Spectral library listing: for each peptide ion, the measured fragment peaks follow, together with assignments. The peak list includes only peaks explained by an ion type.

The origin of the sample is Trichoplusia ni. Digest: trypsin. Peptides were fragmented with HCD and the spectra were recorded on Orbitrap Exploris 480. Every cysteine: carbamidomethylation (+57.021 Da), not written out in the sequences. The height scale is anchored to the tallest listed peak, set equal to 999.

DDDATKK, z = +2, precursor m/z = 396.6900
129.102 999 y1-H2O
130.086 402 y1-NH3
147.113 411 y1
159.076 131 int. DA-CO
187.072 52 int. DA
203.066 541 a2
212.140 56 int. TK-H2O
213.051 38 b2-H2O
224.150 31 y4^2+
230.150 265 int. TK
231.061 423 b2
257.197 60 y2-H2O
275.207 174 y2
281.663 137 y5^2+
328.077 38 b3-H2O
330.172 42 y6-H2O^2+
339.176 187 y6^2+
346.088 168 b3
376.255 204 y3
387.685 96 parent-H2O^2+
388.181 35 parent-NH3^2+
417.126 35 b4
429.283 79 y4-H2O
447.292 382 y4
544.310 69 y5-H2O
545.296 44 y5-NH3
562.320 631 y5
659.339 34 y6-H2O
677.345 168 y6
Confidence in the match: confident